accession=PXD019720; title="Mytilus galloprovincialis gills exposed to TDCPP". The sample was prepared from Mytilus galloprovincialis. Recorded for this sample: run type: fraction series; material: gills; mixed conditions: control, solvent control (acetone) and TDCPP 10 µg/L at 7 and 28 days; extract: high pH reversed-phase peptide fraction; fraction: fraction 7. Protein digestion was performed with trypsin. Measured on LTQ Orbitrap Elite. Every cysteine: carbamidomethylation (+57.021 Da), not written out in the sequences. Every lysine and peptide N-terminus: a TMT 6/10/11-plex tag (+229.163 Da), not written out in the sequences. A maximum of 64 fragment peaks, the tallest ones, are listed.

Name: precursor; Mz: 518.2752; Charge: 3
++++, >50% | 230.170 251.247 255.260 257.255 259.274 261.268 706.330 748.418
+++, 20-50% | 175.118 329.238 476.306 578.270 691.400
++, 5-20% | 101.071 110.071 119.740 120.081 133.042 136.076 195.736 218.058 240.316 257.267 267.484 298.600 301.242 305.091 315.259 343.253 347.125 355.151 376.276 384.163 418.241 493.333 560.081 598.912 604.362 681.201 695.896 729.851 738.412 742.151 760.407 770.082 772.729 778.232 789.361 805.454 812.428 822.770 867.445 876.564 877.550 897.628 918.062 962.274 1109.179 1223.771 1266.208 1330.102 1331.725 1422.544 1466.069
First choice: VFQSGVGACGSVR
ID confidence: confident, 99%
Also possible: n/a
Mods: only the fixed ones
Chemical formula: C63[13C]4H110N19[15N]O20S
Calculated monoisotopic mass: 1551.8031 Da
Precursor mass error: +0.5 ppm
Intensity explained: 36%
Bond coverage: 9 of 12
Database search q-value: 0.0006
Protein match: Uncharacterized protein (MGAL_10B009236, A0A8B6CCQ9)
Position in protein: 33-45
Taxon: Mytilus galloprovincialis
Observed mass: 1551.804 Da
Stretches of unproven order: G7-A8, G10-V12
Marked peaks:
101.071: Q immonium
120.081: F immonium
133.042: C(cam) immonium
175.118: y1
230.170: whole tag
301.242: a1
305.091: internal-CGS
329.238: b1
418.241: y4
476.306: b2
578.270: y5
604.362: b3
691.400: b4
706.330: y7
748.418: b5